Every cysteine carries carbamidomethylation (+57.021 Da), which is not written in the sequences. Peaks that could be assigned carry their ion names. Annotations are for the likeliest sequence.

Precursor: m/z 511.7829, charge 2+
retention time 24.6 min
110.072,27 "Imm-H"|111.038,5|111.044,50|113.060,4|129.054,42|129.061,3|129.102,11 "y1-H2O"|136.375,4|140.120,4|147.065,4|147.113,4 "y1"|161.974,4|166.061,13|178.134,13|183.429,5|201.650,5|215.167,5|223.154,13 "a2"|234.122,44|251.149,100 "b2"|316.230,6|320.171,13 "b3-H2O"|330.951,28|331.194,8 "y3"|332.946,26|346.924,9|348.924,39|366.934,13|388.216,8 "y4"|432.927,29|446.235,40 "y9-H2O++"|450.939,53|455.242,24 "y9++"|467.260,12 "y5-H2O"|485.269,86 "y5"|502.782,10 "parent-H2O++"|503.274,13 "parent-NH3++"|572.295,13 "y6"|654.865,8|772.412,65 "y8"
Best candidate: LHSLSPGPSK, 99%
Modified residues: none
Formula: C45H75N13O14
Precursor error: -4.3 ppm
Backbone bonds with an ion: 7 of 9
Source protein: Serine/threonine-protein kinase pim-1 (PIM1, P11309)
Location: 304-313
Species: Homo sapiens
Order not fixed by the main ion series: S3-L4, P8-S9

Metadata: This sample is of Homo sapiens origin. How were the ions fragmented? By HCD.